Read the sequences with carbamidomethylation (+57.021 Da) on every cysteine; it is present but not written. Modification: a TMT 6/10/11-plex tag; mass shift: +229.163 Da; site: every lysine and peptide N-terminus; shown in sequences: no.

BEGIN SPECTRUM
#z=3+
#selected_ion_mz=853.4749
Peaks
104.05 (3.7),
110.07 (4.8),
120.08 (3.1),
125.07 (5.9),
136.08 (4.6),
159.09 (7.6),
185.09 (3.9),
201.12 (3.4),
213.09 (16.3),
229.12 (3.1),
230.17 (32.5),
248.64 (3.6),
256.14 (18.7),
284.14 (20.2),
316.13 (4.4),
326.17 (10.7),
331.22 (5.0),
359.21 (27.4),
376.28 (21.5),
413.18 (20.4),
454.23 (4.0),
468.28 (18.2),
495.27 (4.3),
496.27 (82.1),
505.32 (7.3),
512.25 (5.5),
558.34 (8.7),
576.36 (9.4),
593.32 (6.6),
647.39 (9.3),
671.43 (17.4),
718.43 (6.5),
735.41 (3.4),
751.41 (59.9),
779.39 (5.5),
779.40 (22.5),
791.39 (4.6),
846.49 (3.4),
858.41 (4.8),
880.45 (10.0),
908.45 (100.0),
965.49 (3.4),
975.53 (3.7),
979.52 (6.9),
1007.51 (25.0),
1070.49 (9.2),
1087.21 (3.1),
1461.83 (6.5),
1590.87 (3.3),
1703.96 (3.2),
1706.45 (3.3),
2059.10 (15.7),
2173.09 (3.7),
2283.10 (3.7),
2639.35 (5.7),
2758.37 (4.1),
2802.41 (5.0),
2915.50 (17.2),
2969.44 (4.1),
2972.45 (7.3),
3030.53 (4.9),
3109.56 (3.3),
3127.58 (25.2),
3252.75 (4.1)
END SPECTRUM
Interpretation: ASAVLPPTCIQLLDSSNWK [about even, 60%] or anything else [about even, 40%]
Precursor neutral mass: 2557.403 Da
Annotation: 376.28 [y1+], 965.49 [y6+], 558.34 [b4+], 671.43 [b5+], 159.09 [imm W], 230.17 [whole tag]

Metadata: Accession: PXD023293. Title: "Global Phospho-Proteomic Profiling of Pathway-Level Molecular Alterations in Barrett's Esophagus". The biological source of the sample is Homo sapiens. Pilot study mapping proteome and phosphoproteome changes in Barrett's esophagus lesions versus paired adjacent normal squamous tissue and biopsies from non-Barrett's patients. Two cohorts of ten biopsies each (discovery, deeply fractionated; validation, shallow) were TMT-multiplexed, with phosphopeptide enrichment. Experimental condition: material: esophageal biopsy; multiplexed: Barrett's esophagus, paired adjacent normal and non-Barrett's control biopsies. Proteins were cut into peptides with trypsin. Acquisition was done on Q Exactive HF-X. Fragment peaks have been charge-reduced to 1+ wherever their charge could be determined.